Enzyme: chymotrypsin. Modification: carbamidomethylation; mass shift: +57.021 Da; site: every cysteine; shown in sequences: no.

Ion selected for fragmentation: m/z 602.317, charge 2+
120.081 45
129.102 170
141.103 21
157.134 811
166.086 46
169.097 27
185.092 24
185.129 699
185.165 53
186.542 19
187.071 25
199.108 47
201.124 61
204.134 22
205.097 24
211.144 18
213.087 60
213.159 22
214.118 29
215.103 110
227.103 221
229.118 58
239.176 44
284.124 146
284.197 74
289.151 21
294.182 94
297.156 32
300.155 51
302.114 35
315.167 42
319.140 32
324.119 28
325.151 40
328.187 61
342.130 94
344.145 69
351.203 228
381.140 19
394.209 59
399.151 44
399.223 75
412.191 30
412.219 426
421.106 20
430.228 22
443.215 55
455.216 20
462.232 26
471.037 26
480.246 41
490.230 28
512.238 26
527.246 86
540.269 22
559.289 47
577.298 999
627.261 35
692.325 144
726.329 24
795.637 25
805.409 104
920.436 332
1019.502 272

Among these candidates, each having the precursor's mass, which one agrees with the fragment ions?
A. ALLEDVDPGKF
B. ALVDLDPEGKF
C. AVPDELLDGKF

B (ALVDLDPEGKF). Tally of matched b and y ions: 5 for A, 13 for B and 4 for C.

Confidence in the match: very high
Annotated peaks:
166.086  y1
294.182  y2
351.203  y3
480.246  y4
577.298  y5
289.151  y5^2
692.325  y6
805.409  y7
920.436  y8
1019.502  y9
185.129  b2
284.197  b3
399.223  b4
462.232  y4-H2O
559.289  y5-H2O
157.134  a2
185.092  int DP-CO
185.165  int LV-CO
187.071  int EG
199.108  int PE-CO
201.124  int DL-CO
213.087  int DP
213.159  int LV
215.103  int VD
227.103  int PE
229.118  int DL
284.124  int PEG
297.156  int EGK-H2O
315.167  int EGK
324.119  int DPE-H2O
328.187  int LVD
342.130  int DPE
344.145  int DLD
399.151  int DPEG
412.219  int PEGK
443.215  int VDLD
455.216  int LDPE
120.081  immonium F